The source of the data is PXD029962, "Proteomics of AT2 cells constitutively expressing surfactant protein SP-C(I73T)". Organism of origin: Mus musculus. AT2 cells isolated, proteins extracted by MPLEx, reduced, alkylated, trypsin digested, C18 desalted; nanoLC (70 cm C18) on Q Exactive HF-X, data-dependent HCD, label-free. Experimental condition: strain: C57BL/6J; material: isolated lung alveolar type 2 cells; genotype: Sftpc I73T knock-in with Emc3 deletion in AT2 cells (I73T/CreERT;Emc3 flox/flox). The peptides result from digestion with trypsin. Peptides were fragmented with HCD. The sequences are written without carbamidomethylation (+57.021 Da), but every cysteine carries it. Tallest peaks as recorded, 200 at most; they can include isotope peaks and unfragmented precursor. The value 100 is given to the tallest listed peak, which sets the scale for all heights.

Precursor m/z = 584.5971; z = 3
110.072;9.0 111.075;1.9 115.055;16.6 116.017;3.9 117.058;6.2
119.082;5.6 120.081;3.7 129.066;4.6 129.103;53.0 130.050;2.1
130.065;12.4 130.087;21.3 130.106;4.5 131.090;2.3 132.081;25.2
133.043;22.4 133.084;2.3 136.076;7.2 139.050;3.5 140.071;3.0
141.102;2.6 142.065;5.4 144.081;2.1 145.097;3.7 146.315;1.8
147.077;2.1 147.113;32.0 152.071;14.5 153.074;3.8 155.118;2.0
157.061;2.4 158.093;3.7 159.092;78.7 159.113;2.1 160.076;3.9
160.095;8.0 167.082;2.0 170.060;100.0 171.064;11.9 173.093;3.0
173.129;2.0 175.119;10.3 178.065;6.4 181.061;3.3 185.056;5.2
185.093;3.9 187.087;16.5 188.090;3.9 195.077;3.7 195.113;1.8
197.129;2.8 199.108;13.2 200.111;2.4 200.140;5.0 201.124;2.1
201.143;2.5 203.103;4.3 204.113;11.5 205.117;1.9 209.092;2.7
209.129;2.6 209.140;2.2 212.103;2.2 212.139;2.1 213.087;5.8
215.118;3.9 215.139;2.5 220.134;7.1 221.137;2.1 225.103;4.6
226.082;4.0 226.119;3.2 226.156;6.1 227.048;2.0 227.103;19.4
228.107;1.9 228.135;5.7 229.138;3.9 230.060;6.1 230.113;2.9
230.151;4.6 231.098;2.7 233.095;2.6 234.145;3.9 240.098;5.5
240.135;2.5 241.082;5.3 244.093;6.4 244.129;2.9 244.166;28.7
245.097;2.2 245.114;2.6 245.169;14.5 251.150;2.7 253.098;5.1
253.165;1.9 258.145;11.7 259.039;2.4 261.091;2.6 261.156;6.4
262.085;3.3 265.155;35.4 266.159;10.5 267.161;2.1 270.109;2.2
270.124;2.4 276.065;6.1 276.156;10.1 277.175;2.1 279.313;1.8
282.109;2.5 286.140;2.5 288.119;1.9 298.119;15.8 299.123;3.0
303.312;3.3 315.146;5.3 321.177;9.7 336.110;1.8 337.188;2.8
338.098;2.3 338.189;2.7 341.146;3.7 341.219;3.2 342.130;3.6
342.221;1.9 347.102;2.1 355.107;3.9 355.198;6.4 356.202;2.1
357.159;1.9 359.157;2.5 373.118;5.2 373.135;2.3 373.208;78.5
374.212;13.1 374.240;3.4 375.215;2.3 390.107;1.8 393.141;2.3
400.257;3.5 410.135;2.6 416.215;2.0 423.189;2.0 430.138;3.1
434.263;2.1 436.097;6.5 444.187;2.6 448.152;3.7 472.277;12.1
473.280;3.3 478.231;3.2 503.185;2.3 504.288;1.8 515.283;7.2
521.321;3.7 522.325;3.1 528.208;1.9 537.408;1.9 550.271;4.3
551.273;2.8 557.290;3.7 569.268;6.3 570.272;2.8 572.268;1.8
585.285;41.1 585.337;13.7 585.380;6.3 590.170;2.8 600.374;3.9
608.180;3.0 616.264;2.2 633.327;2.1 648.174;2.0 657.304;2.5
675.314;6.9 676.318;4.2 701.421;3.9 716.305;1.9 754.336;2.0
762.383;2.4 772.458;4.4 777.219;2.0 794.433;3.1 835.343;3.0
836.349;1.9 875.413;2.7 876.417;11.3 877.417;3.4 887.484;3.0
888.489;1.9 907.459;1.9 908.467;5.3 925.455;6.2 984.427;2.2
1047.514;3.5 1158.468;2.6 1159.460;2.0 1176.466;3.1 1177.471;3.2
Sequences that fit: {"WQETCCDATKVPEK": "very high, 99%"}
Modifications: only the fixed ones
Formula: C73H114N20O26S2
Species: Mus musculus
Measured neutral mass: 1750.769 Da
Order not shown by the fragments: W1-Q2, T4-C5
Peak annotations: {"147.113": "y1", "276.156": "y2", "373.208": "y3", "472.277": "y4", "600.374": "y5", "701.421": "y6", "772.458": "y7", "887.484": "y8", "1047.514": "y9", "315.146": "b2", "444.187": "b3", "129.103": "y1-H2O", "130.087": "y1-NH3", "258.145": "y2-H2O", "355.198": "y3-H2O", "298.119": "b2-NH3", "528.208": "b4-NH3", "270.109": "DAT-H2O internal", "288.119": "DAT internal", "341.146": "QET-H2O internal", "347.102": "CDA internal", "359.157": "QET internal", "400.257": "ATKV internal", "416.215": "DATK internal", "436.097": "CCD internal", "448.152": "CDAT internal", "133.043": "imm C(cam)", "159.092": "imm W", "131.090": "y1-NH3 M+1", "160.095": "imm W M+1", "299.123": "b2-NH3 M+1", "356.202": "y3-H2O M+1", "374.212": "y3 M+1", "375.215": "y3 M+2", "473.280": "y4 M+1", "888.489": "y8 M+1"}